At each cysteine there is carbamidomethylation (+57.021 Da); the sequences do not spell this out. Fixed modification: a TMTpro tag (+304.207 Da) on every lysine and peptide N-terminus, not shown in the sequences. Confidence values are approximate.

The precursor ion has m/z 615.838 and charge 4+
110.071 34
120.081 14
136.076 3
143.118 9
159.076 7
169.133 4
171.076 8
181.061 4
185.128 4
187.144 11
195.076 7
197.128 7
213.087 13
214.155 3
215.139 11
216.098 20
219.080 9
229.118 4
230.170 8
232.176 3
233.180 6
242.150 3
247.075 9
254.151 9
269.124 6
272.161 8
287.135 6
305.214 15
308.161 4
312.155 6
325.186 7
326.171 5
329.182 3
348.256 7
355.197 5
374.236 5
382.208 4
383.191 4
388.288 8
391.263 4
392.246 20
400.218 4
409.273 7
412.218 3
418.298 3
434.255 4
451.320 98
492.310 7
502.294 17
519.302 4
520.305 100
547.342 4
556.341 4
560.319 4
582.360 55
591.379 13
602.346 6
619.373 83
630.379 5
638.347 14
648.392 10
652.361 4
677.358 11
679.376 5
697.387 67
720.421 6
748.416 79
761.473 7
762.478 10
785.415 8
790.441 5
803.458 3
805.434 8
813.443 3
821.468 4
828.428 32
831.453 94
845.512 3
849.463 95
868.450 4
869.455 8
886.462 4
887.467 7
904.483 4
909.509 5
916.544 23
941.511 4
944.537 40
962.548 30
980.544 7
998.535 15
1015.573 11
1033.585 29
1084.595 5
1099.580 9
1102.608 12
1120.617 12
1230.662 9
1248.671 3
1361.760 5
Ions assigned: 451.320 is y1 +K | 582.360 is y2 +M | 697.387 is y3 +D | 828.428 is y4 +M | 941.511 is y5 +L | 998.535 is y6 +G | 1099.580 is y7 +T | 392.246 is b1 +S | 520.305 is b2 +Q | 619.373 is b3 +V | 748.416 is b4 +E | 849.463 is b5 +T | 962.548 is b6 +L | 1033.585 is b7 +A | 1120.617 is b8 +S | 1248.671 is b9 +Q | 1361.760 is b10 +L | 679.376 is y3-H2O | 502.294 is b2-H2O | 602.346 is b3-NH3 | 831.453 is b5-H2O | 944.537 is b6-H2O | 1015.573 is b7-H2O | 1102.608 is b8-H2O | 1230.662 is b9-H2O | 492.310 is a2 | 591.379 is a3 | 720.421 is a4 | 821.468 is a5 | 159.076 is int AS | 185.128 is int LA | 187.144 is int TL-CO | 197.128 is int TL-H2O | 214.155 is int QL-CO | 215.139 is int TL | 216.098 is int SQ | 219.080 is int MD-CO | 229.118 is int VE | 242.150 is int QL | 247.075 is int MD | 254.151 is int LAS-H2O | 269.124 is int ASQ-H2O | 272.161 is int LAS | 287.135 is int ASQ | 329.182 is int SQL | 400.218 is int LASQ | 305.214 is intact tag
Ranking:
1. SQVETLASQLTGLMDMK, confident
Modifications: only the fixed ones
Share of listed intensity explained: 75%
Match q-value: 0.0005
Source protein: Sortilin-related receptor (Sorl1, P0DSP1)
Location: 992-1008
Measured neutral mass: 2459.323 Da

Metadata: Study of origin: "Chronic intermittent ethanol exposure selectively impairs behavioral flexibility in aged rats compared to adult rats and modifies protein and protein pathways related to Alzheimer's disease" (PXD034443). Sampled organism(s): Rattus norvegicus. Experimental condition: material: hippocampus; time: aged (70 weeks old at start); tmt mix: ethanol gavage and water gavage rats; fraction: 13. Protein cleavage by trypsin. Data acquired on Q Exactive HF.